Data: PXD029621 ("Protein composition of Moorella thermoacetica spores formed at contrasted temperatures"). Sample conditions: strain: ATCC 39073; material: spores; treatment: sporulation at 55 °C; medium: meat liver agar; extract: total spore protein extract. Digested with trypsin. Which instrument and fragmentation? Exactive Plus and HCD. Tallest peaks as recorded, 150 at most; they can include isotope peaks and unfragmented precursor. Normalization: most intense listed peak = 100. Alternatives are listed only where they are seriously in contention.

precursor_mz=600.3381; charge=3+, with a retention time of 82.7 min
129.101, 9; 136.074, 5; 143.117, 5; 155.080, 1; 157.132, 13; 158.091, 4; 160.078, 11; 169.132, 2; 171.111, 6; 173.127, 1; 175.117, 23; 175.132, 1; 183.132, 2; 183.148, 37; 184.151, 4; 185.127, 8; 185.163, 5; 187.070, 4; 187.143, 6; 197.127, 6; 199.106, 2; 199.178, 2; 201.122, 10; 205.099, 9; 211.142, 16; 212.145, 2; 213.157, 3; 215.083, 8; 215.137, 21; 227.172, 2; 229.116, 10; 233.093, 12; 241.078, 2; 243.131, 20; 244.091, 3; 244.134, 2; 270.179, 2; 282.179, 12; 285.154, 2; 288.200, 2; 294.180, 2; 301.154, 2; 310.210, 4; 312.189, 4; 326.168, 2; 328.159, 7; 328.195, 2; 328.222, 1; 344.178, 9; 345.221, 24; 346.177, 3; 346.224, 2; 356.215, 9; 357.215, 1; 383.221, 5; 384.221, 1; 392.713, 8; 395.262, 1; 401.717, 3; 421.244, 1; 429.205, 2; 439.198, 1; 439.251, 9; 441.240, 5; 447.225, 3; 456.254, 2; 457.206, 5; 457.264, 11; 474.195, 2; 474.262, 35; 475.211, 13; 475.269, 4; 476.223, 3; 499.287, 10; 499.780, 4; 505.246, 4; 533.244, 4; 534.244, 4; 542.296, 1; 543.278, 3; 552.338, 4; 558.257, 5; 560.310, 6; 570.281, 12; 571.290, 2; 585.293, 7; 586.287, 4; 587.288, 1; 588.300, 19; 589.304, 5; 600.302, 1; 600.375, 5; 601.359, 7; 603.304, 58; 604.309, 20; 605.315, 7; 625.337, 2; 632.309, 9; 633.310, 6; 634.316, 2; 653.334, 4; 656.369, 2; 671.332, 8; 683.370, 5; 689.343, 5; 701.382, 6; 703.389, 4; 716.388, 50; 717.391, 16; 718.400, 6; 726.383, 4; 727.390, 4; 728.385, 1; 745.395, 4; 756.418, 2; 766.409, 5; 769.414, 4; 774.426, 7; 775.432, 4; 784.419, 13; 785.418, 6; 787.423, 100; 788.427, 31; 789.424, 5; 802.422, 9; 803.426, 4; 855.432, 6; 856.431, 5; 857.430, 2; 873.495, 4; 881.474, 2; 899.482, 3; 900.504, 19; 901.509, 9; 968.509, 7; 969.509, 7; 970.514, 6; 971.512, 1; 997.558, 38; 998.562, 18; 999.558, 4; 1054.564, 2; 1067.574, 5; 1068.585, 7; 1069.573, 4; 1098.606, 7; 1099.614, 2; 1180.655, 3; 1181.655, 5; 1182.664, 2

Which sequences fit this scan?
MTIELITPIAIEEGLR - confident

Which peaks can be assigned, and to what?
| m/z | ion |
|---|---|
| 143.117 | int(GL-CO) |
| 157.132 | int(IA-CO) |
| 158.091 | y1-NH3 |
| 171.111 | int(GL) |
| 175.117 | y1 |
| 183.148 | int(PI-CO) |
| 184.151 | int(PI-CO) M+1 |
| 185.127 | int(IA) |
| 187.070 | int(EG) |
| 187.143 | int(TI-CO) |
| 197.127 | int(TI-H2O) |
| 199.106 | int(TP) |
| 199.178 | int(LI-CO) |
| 205.099 | a2 |
| 211.142 | int(PI) |
| 212.145 | int(PI) M+1 |
| 215.083 | b2-H2O |
| 215.137 | int(TI) |
| 227.172 | int(LI) |
| 233.093 | b2 |
| 243.131 | int(IE) |
| 244.134 | int(IE) M+1 |
| 282.179 | int(PIA) |
| 288.200 | y2 |
| 294.180 | int(ITP-H2O) |
| 310.210 | int(LIT-H2O) |
| 312.189 | int(ITP) |
| 326.168 | int(TIE-H2O) |
| 328.195 | y3-NH3 |
| 328.222 | int(LIT) |
| 344.178 | int(TIE) |
| 345.221 | y3 |
| 346.177 | b3 |
| 346.224 | y3 M+1 |
| 356.215 | int(IEL) |
| 357.215 | int(IEL) M+1 |
| 395.262 | int(PIAI) |
| 456.254 | y4-H2O |
| 457.206 | b4-H2O |
| 457.264 | int(TIEL) |
| 474.262 | y4 |
| 475.269 | y4 M+1 |
| 499.287 | y9++ |
| 585.293 | y5-H2O |
| 588.300 | b5 |
| 589.304 | b5 M+1 |
| 603.304 | y5 |
| 604.309 | y5 M+1 |
| 605.315 | y5 M+2 |
| 683.370 | b6-H2O |
| 701.382 | b6 |
| 716.388 | y6 |
| 717.391 | y6 M+1 |
| 718.400 | y6 M+2 |
| 769.414 | y7-H2O |
| 784.419 | b7-H2O |
| 785.418 | b7-H2O M+1 |
| 787.423 | y7 |
| 788.427 | y7 M+1 |
| 789.424 | y7 M+2 |
| 881.474 | b8-H2O |
| 899.482 | b8 |
| 900.504 | y8 |
| 901.509 | y8 M+1 |
| 997.558 | y9 |
| 998.562 | y9 M+1 |
| 999.558 | y9 M+2 |
| 1098.606 | y10 |
| 1099.614 | y10 M+1 |

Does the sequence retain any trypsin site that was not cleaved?
There are none.

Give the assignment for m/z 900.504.
The m/z 900.504 peak is y8, meaning the last 8 residues (IAIEEGLR), charge 1+.

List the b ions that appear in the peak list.
b2, b3, b5, b6 and b8.

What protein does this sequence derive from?
Elongation factor Tu (tuf, Q2RFP5), residues 365 to 380 (shared; other genes: 1).